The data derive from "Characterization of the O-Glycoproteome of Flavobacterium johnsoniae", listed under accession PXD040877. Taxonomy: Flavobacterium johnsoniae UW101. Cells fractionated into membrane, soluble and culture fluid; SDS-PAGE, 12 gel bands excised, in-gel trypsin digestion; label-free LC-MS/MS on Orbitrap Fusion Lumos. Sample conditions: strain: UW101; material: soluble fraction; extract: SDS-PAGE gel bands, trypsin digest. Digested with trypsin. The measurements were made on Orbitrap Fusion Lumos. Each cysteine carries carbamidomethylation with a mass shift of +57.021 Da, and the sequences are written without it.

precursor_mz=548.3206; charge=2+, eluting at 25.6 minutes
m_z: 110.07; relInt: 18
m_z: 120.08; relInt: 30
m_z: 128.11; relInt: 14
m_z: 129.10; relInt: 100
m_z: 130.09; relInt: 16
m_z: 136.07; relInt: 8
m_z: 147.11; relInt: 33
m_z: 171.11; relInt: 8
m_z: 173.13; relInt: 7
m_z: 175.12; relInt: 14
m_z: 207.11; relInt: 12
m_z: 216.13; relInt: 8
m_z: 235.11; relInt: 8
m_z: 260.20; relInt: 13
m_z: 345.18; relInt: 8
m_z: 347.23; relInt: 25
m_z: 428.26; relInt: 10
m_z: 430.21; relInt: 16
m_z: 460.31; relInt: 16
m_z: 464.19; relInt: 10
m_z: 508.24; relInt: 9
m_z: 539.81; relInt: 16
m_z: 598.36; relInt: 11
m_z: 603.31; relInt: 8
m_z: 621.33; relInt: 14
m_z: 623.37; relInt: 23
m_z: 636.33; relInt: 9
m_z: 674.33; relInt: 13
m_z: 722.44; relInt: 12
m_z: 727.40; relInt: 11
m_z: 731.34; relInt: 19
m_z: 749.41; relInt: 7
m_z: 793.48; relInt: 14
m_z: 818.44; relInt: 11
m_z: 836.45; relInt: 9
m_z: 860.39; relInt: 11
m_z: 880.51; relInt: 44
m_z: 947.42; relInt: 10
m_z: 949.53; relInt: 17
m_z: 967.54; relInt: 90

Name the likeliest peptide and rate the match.
* KSSAVYLSLK | 99%

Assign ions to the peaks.
147.11: y1
260.20: y2
347.23: y3
460.31: y4
623.37: y5
722.44: y6
793.48: y7
880.51: y8
967.54: y9
216.13: b2
636.33: b6
749.41: b7
836.45: b8
949.53: b9
129.10: y1-H2O
130.09: y1-NH3
818.44: b8-H2O
539.81: prec-NH3^2+
171.11: int(AV)
345.18: int(SSAV)
136.07: Imm-Y

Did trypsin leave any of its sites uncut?
Cleavage did not occur after K1; the total is 1.